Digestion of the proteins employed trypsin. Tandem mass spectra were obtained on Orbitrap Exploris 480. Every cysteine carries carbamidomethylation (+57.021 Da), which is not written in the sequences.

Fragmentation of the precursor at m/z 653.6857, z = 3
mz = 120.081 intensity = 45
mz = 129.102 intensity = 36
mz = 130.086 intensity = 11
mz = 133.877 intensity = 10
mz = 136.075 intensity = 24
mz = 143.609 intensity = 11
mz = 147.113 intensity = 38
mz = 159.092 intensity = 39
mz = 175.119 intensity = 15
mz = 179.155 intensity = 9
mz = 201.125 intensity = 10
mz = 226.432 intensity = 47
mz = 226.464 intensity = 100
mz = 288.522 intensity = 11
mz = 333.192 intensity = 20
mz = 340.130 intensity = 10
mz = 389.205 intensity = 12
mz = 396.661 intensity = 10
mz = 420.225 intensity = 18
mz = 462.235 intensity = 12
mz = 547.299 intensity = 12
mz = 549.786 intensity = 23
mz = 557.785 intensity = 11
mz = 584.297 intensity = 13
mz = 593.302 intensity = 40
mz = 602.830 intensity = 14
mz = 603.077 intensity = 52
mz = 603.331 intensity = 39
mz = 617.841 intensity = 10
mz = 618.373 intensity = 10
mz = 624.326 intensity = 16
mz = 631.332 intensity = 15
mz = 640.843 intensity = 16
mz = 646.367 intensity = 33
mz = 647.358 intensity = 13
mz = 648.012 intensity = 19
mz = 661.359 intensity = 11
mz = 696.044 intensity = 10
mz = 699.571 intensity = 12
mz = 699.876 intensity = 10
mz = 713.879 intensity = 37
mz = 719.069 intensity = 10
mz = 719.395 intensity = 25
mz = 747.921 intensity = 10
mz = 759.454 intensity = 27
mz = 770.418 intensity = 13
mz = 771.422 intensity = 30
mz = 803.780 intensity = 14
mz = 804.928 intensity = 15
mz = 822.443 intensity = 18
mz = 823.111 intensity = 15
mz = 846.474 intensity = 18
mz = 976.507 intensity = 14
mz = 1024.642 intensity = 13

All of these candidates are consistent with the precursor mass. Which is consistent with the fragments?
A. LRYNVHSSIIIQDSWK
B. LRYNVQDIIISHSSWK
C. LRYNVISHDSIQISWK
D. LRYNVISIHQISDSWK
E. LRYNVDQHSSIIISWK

LRYNVISHDSIQISWK, candidate C. Per candidate, the matched b and y ions number 6 for A, 6 for B, 13 for C, 8 for D and 7 for E.

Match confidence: 0.99
Peak identities: 147.113 (y1); 333.192 (y2); 420.225 (y3); 661.359 (y5); 976.507 (y8); 547.299 (b4); 646.367 (b5); 759.454 (b6); 846.474 (b7); 549.786 (b9(2+)); 593.302 (b10(2+)); 713.879 (b12(2+)); 770.418 (b13(2+)); 129.102 (y1-H2O); 130.086 (y1-NH3); 584.297 (b10-H2O(2+)); 640.843 (b11-H2O(2+)); 804.928 (b14-H2O(2+)); 618.373 (a5); 648.012 (parent-NH3(3+)); 136.075 (imm(Y)); 159.092 (imm(W))